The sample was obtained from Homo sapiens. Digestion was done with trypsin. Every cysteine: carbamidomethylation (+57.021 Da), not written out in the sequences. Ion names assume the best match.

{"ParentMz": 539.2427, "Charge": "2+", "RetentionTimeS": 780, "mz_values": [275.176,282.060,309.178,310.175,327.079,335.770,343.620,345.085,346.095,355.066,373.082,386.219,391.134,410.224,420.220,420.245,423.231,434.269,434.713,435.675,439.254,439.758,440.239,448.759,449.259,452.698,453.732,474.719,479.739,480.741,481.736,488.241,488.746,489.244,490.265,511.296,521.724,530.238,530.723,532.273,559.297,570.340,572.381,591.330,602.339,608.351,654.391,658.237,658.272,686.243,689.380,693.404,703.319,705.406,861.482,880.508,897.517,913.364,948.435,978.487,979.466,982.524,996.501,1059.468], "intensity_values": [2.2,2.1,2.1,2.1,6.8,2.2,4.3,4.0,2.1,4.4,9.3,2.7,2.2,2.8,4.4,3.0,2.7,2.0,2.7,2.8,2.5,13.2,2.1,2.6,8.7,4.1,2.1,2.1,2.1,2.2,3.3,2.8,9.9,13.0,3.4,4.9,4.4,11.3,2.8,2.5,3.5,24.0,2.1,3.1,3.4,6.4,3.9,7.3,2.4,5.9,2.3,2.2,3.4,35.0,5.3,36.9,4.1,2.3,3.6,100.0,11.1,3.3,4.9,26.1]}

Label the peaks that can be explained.
  275.176 y2
  343.620 b5-H2O++
  345.085 a2
  355.066 b2-H2O
  373.082 b2
  474.719 y7++
  511.296 y4
  530.238 precursor-H2O++
  530.723 precursor-NH3++
  559.297 internal PPHVQ
  591.330 y5-NH3
  608.351 y5
  686.243 b5-H2O
  705.406 y6
  913.364 b7-H2O
  948.435 y7

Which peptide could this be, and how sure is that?
EY[Phospho]PPHVQK, 0.99

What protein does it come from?
Sentrin-specific protease 6 (SENP6, Q9GZR1), residues 162 to 169.

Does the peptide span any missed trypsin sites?
Count: 0.

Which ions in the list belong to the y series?
y2, y4, y5, y6 and y7.

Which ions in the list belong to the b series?
b2.